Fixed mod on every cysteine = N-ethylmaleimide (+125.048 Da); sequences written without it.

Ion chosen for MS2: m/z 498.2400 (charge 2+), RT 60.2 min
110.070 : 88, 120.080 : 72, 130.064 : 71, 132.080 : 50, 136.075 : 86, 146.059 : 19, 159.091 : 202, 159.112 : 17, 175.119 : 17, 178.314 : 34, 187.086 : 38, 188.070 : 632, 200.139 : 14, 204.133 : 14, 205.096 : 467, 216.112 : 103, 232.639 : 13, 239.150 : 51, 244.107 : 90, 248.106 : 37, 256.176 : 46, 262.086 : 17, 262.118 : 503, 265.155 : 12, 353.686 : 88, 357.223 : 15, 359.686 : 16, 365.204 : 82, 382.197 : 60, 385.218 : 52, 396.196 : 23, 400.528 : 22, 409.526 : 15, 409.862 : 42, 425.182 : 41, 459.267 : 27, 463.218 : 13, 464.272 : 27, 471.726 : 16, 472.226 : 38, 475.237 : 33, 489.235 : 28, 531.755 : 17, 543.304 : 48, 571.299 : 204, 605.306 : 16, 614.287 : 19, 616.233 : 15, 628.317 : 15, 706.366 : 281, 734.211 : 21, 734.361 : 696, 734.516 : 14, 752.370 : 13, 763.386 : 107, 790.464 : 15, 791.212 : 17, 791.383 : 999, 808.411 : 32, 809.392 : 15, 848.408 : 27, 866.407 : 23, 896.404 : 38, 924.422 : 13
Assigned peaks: 136.075: imm. Y, 159.091: imm. W, 187.086: y1-H2O, 205.096: y1, 239.150: b2-NH3, 244.107: y2-H2O, 256.176: b2, 262.118: y2, 357.223: a3, 385.218: b3, 396.196: b6++, 425.182: y3, 472.226: internal REW, 489.235: parent-H2O++, 543.304: a4, 571.299: b4, 706.366: a5, 734.361: b5, 763.386: a6, 791.383: b6, 896.404: y6
Assignment: VREWYGW (near certain, 99%)
Mods: none
Calculated monoisotopic mass: 994.4661 Da
Share of listed intensity explained: 68%
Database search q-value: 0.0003
Order taken from the database: none

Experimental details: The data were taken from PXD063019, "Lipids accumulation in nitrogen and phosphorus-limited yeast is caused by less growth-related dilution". Species in the dataset: Yarrowia lipolytica and Rhodotorula toruloides. Proteolysis was carried out with trypsin. Fragmentation = HCD.